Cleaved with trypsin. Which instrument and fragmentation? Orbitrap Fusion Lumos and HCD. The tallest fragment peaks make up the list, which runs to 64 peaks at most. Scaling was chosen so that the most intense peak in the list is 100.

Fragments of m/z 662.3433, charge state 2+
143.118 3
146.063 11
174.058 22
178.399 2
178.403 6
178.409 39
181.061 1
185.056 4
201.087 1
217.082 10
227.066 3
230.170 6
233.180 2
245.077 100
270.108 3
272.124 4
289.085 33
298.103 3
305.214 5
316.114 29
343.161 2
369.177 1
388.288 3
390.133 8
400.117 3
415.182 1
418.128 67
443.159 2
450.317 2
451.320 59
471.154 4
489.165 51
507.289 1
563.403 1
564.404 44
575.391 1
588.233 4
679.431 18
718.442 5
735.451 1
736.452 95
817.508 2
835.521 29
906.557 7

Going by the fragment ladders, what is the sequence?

Given a precursor m/z of 662.3433 and a charge of 2+, the neutral mass equals 1322.672 Da.

y ladder, read from the C-terminal end, beginning with water plus a proton (19.018):
y1 451.320: +432.302 = K(+304.21)
y2 564.404: +113.084 = L/I
y3 679.431: +115.027 = D
y4 736.452: +57.021 = G
y5 835.521: +99.069 = V
y6 906.557: +71.036 = A
Mass difference, last y ion to MH+: 417.12 = a gap, not read here

The b ladder begins at 1.007 (a proton) and is read from the N-terminus:
b1 174.058: +173.051 = M with the terminal +42.01
b2 289.085: +115.027 = D
b3 418.128: +129.043 = E
b4 489.165: +71.037 = A
b5 588.233: +99.068 = V

The matched peptide is (ac)-MDEAVGDLK(tmtpro), calculated mass 1322.671 Da. The ladders do not distinguish L from I.

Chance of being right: 99%
Fragment matches: 451.320 y1 | 564.404 y2 | 679.431 y3 | 736.452 y4 | 835.521 y5 | 906.557 y6 | 174.058 b1 | 289.085 b2 | 418.128 b3 | 489.165 b4 | 588.233 b5 | 718.442 y4-H2O | 817.508 y5-H2O | 400.117 b3-H2O | 471.154 b4-H2O | 146.063 a1 | 390.133 a3 | 201.087 internal-EA | 217.082 internal-DE-CO | 227.066 internal-DE-H2O | 245.077 internal-DE | 272.124 internal-VGD | 298.103 internal-DEA-H2O | 316.114 internal-DEA | 343.161 internal-AVGD | 415.182 internal-DEAV | 305.214 whole tag